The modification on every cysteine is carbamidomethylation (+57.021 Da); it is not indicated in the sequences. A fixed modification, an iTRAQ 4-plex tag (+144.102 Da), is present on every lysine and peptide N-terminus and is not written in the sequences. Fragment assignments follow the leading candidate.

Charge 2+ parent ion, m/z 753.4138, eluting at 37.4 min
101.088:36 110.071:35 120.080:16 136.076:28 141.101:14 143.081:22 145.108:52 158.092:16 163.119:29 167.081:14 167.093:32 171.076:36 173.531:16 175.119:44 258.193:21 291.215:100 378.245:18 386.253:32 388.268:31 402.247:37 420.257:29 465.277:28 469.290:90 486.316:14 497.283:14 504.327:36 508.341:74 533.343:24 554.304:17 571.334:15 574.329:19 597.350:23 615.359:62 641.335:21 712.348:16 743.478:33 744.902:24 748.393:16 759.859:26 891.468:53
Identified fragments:
469.290 → b3-H2O
615.359 → b4
891.468 → y8
145.108 → cleaved tag
175.119 → y1
386.253 → b2
136.076 → imm. Y
744.902 → parent-NH3++
597.350 → b4-H2O
258.193 → b1
574.329 → y5
158.092 → y1-NH3
First choice: IQTQPGYANTLR
Estimated confidence: high, 90%
Other contenders: nothing close
PTMs: only the fixed ones; Elemental formula: C63[13C]3H108N19[15N]O20; Calculated monoisotopic mass: 1504.8120 Da; Share of listed intensity explained: 37%; Bonds covered: 5 of 11; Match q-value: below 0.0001; Organism: Homo sapiens; Precursor neutral mass: 1504.813 Da; Order not shown by the fragments: T3-Q4, P5-Y7, A8-L11

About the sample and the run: Sampled organism(s): Homo sapiens. Recorded for this sample: material: brain vessel tissue; groups in itraq mix: control and three intracranial aneurysm subgroups (pooled). Proteins were digested with trypsin. The instrument in this experiment was LTQ Orbitrap; ions were fragmented by HCD.